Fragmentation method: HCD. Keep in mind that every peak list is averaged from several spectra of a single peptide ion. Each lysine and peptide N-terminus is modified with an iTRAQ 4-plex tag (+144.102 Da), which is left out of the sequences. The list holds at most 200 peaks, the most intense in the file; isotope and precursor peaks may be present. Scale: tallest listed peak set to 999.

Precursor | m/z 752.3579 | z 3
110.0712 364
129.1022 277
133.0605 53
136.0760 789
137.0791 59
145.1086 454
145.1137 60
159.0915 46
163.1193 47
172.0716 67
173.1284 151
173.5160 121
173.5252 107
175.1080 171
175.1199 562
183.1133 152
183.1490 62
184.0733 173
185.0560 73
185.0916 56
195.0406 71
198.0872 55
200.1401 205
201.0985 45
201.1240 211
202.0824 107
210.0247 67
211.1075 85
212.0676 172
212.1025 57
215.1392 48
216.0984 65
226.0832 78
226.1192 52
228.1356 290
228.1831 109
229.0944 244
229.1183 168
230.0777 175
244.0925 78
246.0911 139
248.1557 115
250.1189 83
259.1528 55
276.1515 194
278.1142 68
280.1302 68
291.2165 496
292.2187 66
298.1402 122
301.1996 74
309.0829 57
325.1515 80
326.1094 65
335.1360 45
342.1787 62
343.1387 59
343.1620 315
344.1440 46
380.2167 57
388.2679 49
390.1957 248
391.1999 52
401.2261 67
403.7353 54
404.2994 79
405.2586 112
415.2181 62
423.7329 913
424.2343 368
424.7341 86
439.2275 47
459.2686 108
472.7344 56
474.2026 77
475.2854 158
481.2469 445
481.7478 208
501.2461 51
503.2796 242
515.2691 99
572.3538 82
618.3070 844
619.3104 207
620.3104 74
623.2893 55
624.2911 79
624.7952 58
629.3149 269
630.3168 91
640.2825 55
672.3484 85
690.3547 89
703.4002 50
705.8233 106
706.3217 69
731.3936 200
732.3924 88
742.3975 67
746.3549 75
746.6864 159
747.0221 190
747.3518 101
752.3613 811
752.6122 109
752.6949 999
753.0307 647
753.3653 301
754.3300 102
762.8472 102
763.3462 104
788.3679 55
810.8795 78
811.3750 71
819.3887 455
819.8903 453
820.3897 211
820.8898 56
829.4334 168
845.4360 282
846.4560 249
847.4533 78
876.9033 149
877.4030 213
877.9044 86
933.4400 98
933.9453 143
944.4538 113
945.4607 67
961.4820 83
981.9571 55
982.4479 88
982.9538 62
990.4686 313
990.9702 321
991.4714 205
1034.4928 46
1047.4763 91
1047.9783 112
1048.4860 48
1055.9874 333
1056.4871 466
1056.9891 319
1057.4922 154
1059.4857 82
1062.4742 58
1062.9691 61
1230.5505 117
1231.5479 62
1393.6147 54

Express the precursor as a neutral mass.
The neutral mass is 2254.052 Da, from (m/z − 1.00728) × 3.

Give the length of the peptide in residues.
The peptide is 18 residues long.

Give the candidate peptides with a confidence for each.
MNLDLNYGNDDSLNNSRR
Confidence in the match: very high, 99%
Not ruled out: nothing close

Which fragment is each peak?
136.0760: Imm-Y, 137.0791: Imm-Y 13C, 145.1086: intact tag, 172.0716: internal GN, 173.1284: internal SL-CO, 175.1199: y1, 183.1133: internal SL-H2O, 184.0733: internal NS-H2O, 200.1401: internal NL-CO, 201.0985: internal NN-CO, 201.1240: internal SL, 202.0824: internal NS, 228.1356: internal NL, 229.0944: internal NN, 229.1183: internal LD, 230.0777: internal ND, 248.1557: a1, 250.1189: internal NY-CO, 276.1515: b1, 278.1142: internal NY, 335.1360: internal NYG, 342.1787: internal LNN, 343.1620: internal NLD, 380.2167: y6²⁺, 390.1957: b2, 391.1999: internal LNY, 401.2261: y3-NH3, 415.2181: y7-NH3²⁺, 423.7329: y7²⁺, 424.2343: y7²⁺ 13C, 424.7341: y7²⁺ 13C2, 472.7344: y8-NH3²⁺, 475.2854: a3, 481.2469: y8²⁺, 481.7478: y8²⁺ 13C, 503.2796: b3, 515.2691: y4-NH3, 618.3070: b4, 619.3104: b4 13C, 620.3104: b4 13C2, 624.2911: y11²⁺, 624.7952: y11²⁺ 13C, 629.3149: y5-NH3, 630.3168: y5-NH3 13C, 703.4002: a5, 705.8233: y12²⁺, 706.3217: y12²⁺ 13C, 731.3936: b5, 732.3924: b5 13C, 742.3975: y6-NH3, 746.3549: parent-H2O³⁺, 746.6864: parent-NH3³⁺, 747.0221: parent-NH3³⁺ 13C, 747.3518: parent-NH3³⁺ 13C2, 752.3613: parent³⁺, 752.6949: parent³⁺ 13C, 753.0307: parent³⁺ 13C2, 753.3653: parent³⁺ 13C3, 754.3300: y13-NH3²⁺, 762.8472: y13²⁺, 763.3462: y13²⁺ 13C, 810.8795: y14-NH3²⁺, 811.3750: y14-NH3²⁺ 13C, 819.3887: y14²⁺, 819.8903: y14²⁺ 13C, 820.3897: y14²⁺ 13C2, 820.8898: y14²⁺ 13C3, 829.4334: y7-NH3, 845.4360: b6, 846.4560: y7, 847.4533: y7 13C, 876.9033: y15²⁺, 877.4030: y15²⁺ 13C, 877.9044: y15²⁺ 13C2, 933.4400: y16²⁺, 933.9453: y16²⁺ 13C, 944.4538: y8-NH3, 945.4607: y8-NH3 13C, 961.4820: y8, 981.9571: y17-NH3²⁺, 982.4479: y17-NH3²⁺ 13C, 982.9538: y17-NH3²⁺ 13C2, 990.4686: y17²⁺, 990.9702: y17²⁺ 13C, 991.4714: y17²⁺ 13C2, 1059.4857: y9-NH3, 1230.5505: y11-NH3, 1231.5479: y11-NH3 13C, 1393.6147: y12-NH3

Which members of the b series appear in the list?
b1, b2, b3, b4, b5 and b6.

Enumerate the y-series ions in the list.
y1, y6, y7, y8, y11, y12, y13, y14, y15, y16 and y17.